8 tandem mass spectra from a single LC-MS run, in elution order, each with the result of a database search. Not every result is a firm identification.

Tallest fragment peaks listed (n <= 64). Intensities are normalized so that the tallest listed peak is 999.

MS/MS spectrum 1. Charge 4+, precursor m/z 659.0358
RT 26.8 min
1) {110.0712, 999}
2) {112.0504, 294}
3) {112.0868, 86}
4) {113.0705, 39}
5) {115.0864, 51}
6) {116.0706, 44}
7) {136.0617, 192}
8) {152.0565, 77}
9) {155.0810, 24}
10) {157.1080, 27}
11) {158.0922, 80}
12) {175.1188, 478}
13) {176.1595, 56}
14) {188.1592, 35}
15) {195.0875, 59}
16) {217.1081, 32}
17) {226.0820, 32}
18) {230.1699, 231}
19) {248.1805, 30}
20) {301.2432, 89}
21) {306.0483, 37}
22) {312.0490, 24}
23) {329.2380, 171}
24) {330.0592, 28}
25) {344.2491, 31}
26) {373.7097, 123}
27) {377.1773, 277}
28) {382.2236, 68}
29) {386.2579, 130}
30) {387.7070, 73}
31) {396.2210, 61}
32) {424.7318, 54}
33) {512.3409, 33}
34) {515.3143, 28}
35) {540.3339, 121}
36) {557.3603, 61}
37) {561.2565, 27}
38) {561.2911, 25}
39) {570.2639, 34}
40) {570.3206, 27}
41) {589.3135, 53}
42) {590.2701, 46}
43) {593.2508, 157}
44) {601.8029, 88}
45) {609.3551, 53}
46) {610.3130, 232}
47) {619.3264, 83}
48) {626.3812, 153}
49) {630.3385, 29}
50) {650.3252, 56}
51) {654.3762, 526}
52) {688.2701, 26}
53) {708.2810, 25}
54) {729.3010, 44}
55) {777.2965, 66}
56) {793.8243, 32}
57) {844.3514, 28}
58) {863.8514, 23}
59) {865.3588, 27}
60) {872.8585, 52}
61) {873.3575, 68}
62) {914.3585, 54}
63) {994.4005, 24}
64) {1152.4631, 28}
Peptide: [TMT6plex]-VGPGNHGTEGSGGERHS[Phospho]DTDSDR
ID confidence: probable
Marked peaks: imm H 110.0712, imm R-NH3 112.0868, GP internal 155.0810, y1-H2O 157.1080, y1-NH3 158.0922, y1 175.1188, HG internal 195.0875, intact tag 230.1699, a1 301.2432, b1 329.2380, y3 377.1773, b2 386.2579, b6-NH3^2 387.7070, b6^2 396.2210, b7^2 424.7318, a4 512.3409, b4 540.3339, y5 593.2508, a5 626.3812, b5 654.3762, y6 708.2810, y14-H3PO4^2 729.3010, y7-H3PO4 777.2965, y15-H3PO4^2 793.8243, y16-H3PO4^2 844.3514, y17-H3PO4^2 872.8585, y17-H3PO4^2+i 873.3575, y8-H3PO4 914.3585

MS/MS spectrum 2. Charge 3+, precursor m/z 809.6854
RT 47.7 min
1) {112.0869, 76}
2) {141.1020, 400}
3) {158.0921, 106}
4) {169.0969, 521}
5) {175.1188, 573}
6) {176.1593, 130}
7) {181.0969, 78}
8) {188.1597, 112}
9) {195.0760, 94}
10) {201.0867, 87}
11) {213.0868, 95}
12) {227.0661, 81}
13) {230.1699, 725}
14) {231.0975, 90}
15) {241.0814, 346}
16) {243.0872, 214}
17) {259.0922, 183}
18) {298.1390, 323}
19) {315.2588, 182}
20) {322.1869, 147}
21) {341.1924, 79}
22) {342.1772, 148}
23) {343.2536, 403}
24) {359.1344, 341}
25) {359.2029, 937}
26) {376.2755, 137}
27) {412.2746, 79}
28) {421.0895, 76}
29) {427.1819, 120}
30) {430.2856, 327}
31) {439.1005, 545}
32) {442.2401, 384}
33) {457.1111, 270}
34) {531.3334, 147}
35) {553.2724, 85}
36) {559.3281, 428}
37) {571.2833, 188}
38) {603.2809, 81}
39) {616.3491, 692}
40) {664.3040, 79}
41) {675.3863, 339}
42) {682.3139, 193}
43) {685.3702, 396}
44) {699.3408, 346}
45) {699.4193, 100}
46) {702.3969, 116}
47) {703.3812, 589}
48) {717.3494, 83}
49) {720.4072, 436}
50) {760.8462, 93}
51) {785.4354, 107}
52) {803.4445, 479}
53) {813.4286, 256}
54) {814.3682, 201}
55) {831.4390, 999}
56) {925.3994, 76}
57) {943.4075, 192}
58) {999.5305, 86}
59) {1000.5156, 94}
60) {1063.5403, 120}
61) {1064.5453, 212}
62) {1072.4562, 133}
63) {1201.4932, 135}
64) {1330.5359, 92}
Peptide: [TMT6plex]-LSEGSQPAEEEEDQET[Phospho]PSR
ID confidence: confident
Marked peaks: imm R-NH3 112.0869, PA-CO internal 141.1020, y1-NH3 158.0921, PA internal 169.0969, y1 175.1188, AE internal 201.0867, intact tag 230.1699, EE-CO internal 231.0975, EE-H2O internal 241.0814, EE internal 259.0922, PAE internal 298.1390, a1 315.2588, y3-H2O 341.1924, y3-NH3 342.1772, b1 343.2536, y3 359.2029, b2-H2O 412.2746, PAEE internal 427.1819, b2 430.2856, y4-H3PO4 442.2401, a3 531.3334, b3 559.3281, y5-H3PO4 571.2833, b4 616.3491, a5 675.3863, b5-H2O 685.3702, y6-H3PO4 699.3408, b5 703.3812, a6 803.4445, b6-H2O 813.4286, y7-H3PO4 814.3682, b6 831.4390, y8-H3PO4 943.4075, b8 999.5305, y9-H3PO4 1072.4562, y10-H3PO4 1201.4932, y11-H3PO4 1330.5359

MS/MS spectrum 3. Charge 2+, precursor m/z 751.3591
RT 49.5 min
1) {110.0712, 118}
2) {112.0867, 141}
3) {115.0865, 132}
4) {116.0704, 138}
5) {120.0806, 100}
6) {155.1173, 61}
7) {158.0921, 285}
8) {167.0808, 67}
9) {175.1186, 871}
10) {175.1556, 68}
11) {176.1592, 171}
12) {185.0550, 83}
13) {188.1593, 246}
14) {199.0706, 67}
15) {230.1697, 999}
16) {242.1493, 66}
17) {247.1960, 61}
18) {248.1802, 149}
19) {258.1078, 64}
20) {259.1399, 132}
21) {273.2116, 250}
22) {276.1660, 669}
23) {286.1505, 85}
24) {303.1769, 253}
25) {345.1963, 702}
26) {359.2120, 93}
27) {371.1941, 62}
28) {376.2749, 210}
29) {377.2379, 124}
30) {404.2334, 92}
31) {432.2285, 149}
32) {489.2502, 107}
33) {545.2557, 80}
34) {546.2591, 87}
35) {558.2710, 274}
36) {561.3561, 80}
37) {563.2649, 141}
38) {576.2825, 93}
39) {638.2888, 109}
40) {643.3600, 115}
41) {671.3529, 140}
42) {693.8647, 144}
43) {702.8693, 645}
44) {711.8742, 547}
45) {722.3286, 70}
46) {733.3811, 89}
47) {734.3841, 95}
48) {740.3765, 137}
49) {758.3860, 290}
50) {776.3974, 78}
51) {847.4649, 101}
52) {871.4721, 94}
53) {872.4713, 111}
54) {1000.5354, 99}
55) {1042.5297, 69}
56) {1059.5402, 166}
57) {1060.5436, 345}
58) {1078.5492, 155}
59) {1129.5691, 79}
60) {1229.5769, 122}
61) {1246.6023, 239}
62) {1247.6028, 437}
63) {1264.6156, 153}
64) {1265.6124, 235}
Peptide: [TMT6plex]-DSGS[Phospho]ISLQETR
ID confidence: likely
Could also be: [TMT6plex]-DSGSIS[Phospho]LQETR - unlikely
These differ only in where the modification sits.
Marked peaks for the first candidate: imm R-NH3 112.0867, y1-NH3 158.0921, y1 175.1186, intact tag 230.1697, y2-NH3 259.1399, y2 276.1660, b1 345.1963, LQE internal 371.1941, a2 404.2334, b2 432.2285, b3 489.2502, b4-H3PO4 558.2710, b5-H3PO4 671.3529, y6 733.3811, b6-H3PO4 758.3860, b7-H3PO4 871.4721, y10-H3PO4 1059.5402

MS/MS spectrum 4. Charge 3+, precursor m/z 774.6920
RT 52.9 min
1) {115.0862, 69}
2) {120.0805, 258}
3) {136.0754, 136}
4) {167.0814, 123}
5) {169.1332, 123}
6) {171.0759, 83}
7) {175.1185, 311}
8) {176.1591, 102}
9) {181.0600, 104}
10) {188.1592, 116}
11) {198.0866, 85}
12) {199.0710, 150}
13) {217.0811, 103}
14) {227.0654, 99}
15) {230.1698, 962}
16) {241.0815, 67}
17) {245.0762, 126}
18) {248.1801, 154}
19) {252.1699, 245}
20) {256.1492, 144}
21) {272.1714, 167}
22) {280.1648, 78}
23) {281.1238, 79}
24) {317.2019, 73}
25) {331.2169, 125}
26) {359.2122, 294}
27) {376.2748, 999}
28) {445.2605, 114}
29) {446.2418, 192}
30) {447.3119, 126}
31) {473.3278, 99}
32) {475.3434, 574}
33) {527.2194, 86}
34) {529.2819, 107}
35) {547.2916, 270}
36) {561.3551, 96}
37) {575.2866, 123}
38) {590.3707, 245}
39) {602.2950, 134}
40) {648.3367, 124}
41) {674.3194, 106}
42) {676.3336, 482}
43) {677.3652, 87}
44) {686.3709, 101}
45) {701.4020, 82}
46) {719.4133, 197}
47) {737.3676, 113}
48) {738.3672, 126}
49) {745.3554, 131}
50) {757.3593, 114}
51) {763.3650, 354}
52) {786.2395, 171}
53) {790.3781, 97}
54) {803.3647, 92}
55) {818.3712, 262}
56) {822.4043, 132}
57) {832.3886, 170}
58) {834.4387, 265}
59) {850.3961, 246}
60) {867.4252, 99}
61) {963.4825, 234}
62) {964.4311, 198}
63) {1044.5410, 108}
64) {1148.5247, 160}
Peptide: [TMT6plex]-ESTESSNTT[Phospho]IEDEDVK[TMT6plex]
ID confidence: possible
Could also be: [TMT6plex]-ESTESSNT[Phospho]TIEDEDVK[TMT6plex] - possible
These differ only in where the modification sits.
Marked peaks for the first candidate: ES-H2O internal 199.0710, ES internal 217.0811, ED-H2O internal 227.0654, intact tag 230.1698, ED internal 245.0762, a1 331.2169, b1 359.2122, y1 376.2748, b2 446.2418, y2 475.3434, b3-H2O 529.2819, b3 547.2916, y3 590.3707, a4 648.3367, b4 676.3336, y4-H2O 701.4020, y4 719.4133, b5-H2O 745.3554, b5 763.3650, a6 822.4043, b6-H2O 832.3886, y5 834.4387, b6 850.3961, y6 963.4825, b7 964.4311, b9-H3PO4 1148.5247

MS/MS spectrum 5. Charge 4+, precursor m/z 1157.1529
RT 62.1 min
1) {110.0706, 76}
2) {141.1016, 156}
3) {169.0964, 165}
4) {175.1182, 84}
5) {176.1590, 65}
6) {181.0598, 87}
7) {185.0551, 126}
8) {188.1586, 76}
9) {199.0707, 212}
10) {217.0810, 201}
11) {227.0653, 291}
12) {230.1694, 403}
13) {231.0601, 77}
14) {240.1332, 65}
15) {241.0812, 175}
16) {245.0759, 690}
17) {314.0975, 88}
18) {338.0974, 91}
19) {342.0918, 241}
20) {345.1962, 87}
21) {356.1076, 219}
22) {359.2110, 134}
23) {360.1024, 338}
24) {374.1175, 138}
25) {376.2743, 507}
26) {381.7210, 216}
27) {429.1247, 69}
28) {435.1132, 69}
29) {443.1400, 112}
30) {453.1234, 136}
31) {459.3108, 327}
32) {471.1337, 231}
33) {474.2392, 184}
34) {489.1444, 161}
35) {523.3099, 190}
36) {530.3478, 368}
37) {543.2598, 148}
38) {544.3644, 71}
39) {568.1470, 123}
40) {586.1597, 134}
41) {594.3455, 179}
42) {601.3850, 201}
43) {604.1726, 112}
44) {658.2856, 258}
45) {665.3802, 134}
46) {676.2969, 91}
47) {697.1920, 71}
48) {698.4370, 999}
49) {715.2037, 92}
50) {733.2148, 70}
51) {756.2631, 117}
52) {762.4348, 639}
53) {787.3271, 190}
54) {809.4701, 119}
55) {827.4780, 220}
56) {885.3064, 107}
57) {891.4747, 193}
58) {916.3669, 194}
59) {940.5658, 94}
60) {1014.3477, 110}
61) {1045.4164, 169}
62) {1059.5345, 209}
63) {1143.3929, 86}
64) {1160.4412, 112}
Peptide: [TMT6plex]-EDS[Phospho]DEEEDDDS[Phospho]EEDEEDDEDEDEDEDEIEPAAM[Oxidation]K[TMT6plex]
ID confidence: probable
Marked peaks: intact tag 230.1694, PAA internal 240.1332, EDD-H2O internal 342.0918, DEE-H2O internal 356.1076, b1 359.2110, EDD internal 360.1024, DEE internal 374.1175, y1 376.2743, y5^2 381.7210, y2-CH4SO 459.3108, b2 474.2392, EEDD internal 489.1444, y2 523.3099, y3-CH4SO 530.3478, b3-H3PO4 543.2598, y3 594.3455, y4-CH4SO 601.3850, b4-H3PO4 658.2856, y4 665.3802, y5-CH4SO 698.4370, b4 756.2631, y5 762.4348, b5-H3PO4 787.3271, y6-CH4SO 827.4780, b5 885.3064, y6 891.4747, b6-H3PO4 916.3669, y7-CH4SO 940.5658, b6 1014.3477, b7-H3PO4 1045.4164, b7 1143.3929, b8-H3PO4 1160.4412

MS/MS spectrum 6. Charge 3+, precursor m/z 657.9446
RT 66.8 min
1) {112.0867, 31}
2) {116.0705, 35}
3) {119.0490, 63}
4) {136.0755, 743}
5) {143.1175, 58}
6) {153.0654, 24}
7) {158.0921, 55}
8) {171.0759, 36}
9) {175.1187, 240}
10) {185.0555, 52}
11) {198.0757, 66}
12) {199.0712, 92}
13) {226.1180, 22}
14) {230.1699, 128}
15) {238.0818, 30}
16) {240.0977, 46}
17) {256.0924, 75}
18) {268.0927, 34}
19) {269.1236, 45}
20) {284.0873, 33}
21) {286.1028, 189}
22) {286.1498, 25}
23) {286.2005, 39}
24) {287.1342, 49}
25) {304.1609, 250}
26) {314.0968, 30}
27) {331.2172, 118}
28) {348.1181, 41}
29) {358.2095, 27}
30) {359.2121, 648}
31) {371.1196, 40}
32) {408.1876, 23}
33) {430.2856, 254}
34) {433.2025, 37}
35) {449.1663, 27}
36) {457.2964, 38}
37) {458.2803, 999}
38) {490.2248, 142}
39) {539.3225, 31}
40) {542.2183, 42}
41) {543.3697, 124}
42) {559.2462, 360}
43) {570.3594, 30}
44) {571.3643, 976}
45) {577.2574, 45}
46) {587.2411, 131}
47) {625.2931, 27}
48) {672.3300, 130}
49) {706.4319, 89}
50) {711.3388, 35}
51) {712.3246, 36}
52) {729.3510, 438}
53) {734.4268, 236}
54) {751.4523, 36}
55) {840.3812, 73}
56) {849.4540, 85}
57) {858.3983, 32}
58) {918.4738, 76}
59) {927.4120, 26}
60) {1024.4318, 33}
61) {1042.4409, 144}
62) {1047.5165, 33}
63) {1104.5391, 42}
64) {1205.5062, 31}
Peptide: [TMT6plex]-EVLYDS[Phospho]EGLS[Phospho]GEER
ID confidence: confident
Marked peaks: imm R-NH3 112.0867, imm Y 136.0755, y1-NH3 158.0921, y1 175.1187, intact tag 230.1699, y2-H2O 286.1498, y2-NH3 287.1342, y2 304.1609, a1 331.2172, b1 359.2121, a2 430.2856, y3 433.2025, b2 458.2803, y4 490.2248, a3 543.3697, y5-H3PO4 559.2462, b3 571.3643, y6-H3PO4 672.3300, a4 706.4319, y7-H3PO4 729.3510, b4 734.4268, b5 849.4540, y8-H3PO4 858.3983, b6-H3PO4 918.4738, b7-H3PO4 1047.5165, b8-H3PO4 1104.5391

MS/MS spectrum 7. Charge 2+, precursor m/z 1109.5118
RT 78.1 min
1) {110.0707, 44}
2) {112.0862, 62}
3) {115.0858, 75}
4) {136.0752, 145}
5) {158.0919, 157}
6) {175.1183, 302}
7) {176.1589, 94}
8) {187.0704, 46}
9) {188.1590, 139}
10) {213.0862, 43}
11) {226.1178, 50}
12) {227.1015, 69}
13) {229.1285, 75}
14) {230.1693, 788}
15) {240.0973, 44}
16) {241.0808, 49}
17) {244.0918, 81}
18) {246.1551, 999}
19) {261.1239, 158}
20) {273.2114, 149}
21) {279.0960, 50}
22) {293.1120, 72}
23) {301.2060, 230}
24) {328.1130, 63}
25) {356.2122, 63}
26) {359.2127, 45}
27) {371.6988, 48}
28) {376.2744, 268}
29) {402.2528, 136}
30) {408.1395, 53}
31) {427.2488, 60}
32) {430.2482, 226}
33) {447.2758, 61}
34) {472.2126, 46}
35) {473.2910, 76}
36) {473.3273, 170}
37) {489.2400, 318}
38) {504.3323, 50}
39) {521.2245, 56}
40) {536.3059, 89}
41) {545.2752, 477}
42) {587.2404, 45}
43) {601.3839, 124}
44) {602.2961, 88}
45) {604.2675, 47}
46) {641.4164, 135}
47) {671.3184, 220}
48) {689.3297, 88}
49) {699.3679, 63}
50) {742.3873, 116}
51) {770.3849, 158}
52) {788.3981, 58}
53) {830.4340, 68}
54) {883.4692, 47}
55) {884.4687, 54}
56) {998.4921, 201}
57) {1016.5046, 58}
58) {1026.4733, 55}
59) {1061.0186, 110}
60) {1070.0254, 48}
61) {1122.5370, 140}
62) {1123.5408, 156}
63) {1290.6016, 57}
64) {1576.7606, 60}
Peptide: [TMT6plex]-AEDGS[Phospho]VIDYELIDQDAR
ID confidence: confident
Marked peaks: imm R-NH3 112.0862, imm Y 136.0752, y1-NH3 158.0919, y1 175.1183, DA internal 187.0704, y2-NH3 229.1285, intact tag 230.1693, DQ internal 244.0918, y2 246.1551, a1 273.2114, DY internal 279.0960, YE internal 293.1120, b1 301.2060, a2 402.2528, DYE internal 408.1395, b2 430.2482, y4-NH3 472.2126, y4 489.2400, IDYE internal 521.2245, b3 545.2752, y5-NH3 587.2404, b4 602.2961, y5 604.2675, b5-H3PO4 671.3184, b6-H3PO4 770.3849, y7 830.4340, b7-H3PO4 883.4692, b8-H3PO4 998.4921, y9 1122.5370, y9+i 1123.5408, b10-H3PO4 1290.6016

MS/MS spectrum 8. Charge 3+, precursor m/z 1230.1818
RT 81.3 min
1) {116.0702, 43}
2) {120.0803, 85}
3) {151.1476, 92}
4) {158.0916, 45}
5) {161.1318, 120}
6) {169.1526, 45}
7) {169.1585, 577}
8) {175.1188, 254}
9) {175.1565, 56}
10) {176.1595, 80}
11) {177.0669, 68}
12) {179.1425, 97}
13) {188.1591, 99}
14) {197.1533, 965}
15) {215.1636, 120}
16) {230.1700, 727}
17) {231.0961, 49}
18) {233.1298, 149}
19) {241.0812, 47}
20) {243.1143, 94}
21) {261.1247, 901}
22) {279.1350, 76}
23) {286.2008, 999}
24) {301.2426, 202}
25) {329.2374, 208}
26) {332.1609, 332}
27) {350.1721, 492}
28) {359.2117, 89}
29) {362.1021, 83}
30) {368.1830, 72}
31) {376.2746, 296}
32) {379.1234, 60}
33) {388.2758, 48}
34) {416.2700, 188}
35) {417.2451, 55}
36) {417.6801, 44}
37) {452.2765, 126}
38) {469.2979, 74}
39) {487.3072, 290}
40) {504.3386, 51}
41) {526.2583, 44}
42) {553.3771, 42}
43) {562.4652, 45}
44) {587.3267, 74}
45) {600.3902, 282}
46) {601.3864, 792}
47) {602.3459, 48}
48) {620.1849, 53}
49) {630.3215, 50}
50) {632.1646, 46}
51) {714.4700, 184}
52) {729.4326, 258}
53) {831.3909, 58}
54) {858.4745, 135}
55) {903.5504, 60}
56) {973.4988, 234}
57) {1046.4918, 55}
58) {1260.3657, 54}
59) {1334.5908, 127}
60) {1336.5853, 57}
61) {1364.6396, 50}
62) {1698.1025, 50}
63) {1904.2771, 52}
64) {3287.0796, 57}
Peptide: [TMT6plex]-VSALEEDMDDVES[Phospho]S[Phospho]EEEEEEDEK[TMT6plex]LER
ID confidence: probable
Marked peaks: y1-NH3 158.0916, y1 175.1188, intact tag 230.1700, a1 301.2426, b1 329.2374, DMD internal 362.1021, a2 388.2758, b2 416.2700, y3 417.2451, y5^2 452.2765, b3-H2O 469.2979, b3 487.3072, b4 600.3902, y8-NH3^2 630.3215, b5 729.4326, b6 858.4745, y5 903.5504, b7 973.4988, b10 1334.5908

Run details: The sample was prepared from Homo sapiens. Sample details: strain: KKU-100; material: biliary tract cancer cells; extract: IMAC phosphopeptide enrichment. Enzyme: trypsin. The instrument in this experiment was Q Exactive.